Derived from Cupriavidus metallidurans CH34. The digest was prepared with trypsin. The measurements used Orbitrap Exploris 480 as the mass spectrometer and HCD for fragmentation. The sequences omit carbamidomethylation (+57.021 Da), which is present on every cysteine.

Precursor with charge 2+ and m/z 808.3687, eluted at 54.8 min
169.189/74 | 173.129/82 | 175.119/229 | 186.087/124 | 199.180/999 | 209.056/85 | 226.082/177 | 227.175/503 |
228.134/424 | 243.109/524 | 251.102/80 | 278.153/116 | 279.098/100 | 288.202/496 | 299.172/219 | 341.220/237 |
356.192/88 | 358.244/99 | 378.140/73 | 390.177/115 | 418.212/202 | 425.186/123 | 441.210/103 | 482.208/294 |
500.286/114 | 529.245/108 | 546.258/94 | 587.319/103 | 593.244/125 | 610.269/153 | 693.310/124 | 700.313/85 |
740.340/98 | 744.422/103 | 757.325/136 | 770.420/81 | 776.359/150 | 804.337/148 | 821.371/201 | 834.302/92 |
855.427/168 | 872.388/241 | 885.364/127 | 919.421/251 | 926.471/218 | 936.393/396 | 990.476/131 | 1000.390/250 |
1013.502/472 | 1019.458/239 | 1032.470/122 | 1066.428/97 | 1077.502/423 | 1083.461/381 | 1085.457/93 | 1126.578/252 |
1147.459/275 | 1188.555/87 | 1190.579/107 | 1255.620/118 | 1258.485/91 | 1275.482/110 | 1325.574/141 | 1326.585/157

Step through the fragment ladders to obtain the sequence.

The precursor's neutral mass is 1614.723 Da, given m/z 808.3687 and charge 2+.

Reading the y ions from the C-terminus, with water plus a proton (19.018) as the start:
y2 278.153: +259.135 = a mass that would fit K + M
y3 425.186: +147.033 = M(+15.99)
y4 482.208: +57.022 = G
y5 610.269: +128.061 = Q
y7 885.364: +275.095 = a mass that would fit M(+15.99) + Q
y8 1000.390: +115.026 = D
y9 1147.459: +147.069 = F
Remaining mass between the last y ion and MH+: 468.27 = an unassigned stretch

b ladder, starting at 1.007 for a proton, read from the N-terminus:
b2 227.175: +226.168 = possibly L/I + L/I
b3 341.220: +114.045 = N

Joining the ladders at b 341.220 and y 1147.459: 128.06 = Q

That gives {226.168}NQFD{275.095}QGM(+15.99){259.135}; these steps do not settle the rest.

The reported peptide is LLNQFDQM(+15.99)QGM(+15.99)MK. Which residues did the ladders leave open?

226.168 = LL (calculated 226.168)
275.095 = QM(+15.99) (calculated 275.094)
259.135 = MK (calculated 259.135)
Its calculated mass is 1614.720 Da, and the precursor gives 1614.723.

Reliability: 90%
Alternative assignments: LLNQFDQM(+15.99)QGMM(+15.99)K | 5%
Peak labels, taking the likeliest candidate: a2 at 199.180; b2 at 227.175; y2 at 278.153; b3 at 341.220; internal-LNQ at 356.192; internal-NQF at 390.177; y4-CH4SO at 418.212; y3 at 425.186; y4 at 482.208; y5-NH3 at 593.244; y5 at 610.269; y6-CH4SO at 693.310; y7 at 885.364; y8-CH4SO at 936.393; y8 at 1000.390; y9-CH4SO at 1083.461; y9 at 1147.459; y10-NH3 at 1258.485